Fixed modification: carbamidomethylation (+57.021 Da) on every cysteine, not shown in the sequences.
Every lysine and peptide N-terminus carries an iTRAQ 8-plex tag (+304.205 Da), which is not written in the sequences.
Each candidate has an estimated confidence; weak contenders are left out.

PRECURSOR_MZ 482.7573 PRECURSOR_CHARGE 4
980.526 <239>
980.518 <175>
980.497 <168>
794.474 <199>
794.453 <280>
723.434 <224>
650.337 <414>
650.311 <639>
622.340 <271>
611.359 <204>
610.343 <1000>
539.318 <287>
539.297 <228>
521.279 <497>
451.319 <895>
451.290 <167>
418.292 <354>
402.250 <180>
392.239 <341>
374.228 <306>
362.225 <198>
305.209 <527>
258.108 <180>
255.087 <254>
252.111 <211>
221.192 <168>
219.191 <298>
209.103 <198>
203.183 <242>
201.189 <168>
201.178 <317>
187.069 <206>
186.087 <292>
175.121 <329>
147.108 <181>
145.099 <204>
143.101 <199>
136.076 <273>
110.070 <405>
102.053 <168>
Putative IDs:
1) SEELGQGEAIAHNLR [0.99]
Mods: only the fixed ones
Calculated mass: 1927.0066 Da
Mass error: -3.4 ppm
Neutral mass: 1927.000 Da
Order not fixed by the main ion series: L4-Q6, G7-E8, N13-L14
Ion assignments:
| m/z | ion |
|---|---|
| 175.121 | y1 |
| 402.250 | y3 |
| 539.297 | y4 |
| 610.343 | y5 |
| 723.434 | y6 |
| 794.453 | y7 |
| 980.526 | y9 |
| 392.239 | b1 |
| 521.279 | b2 |
| 650.337 | b3 |
| 622.340 | a3 |
| 258.108 | internal GEA |
| 102.053 | imm(E) |
| 110.070 | imm(H) |

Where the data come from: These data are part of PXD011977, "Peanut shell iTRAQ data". The sample material stems from Arachis hypogaea. Digest: trypsin. The instrument was TripleTOF 5600.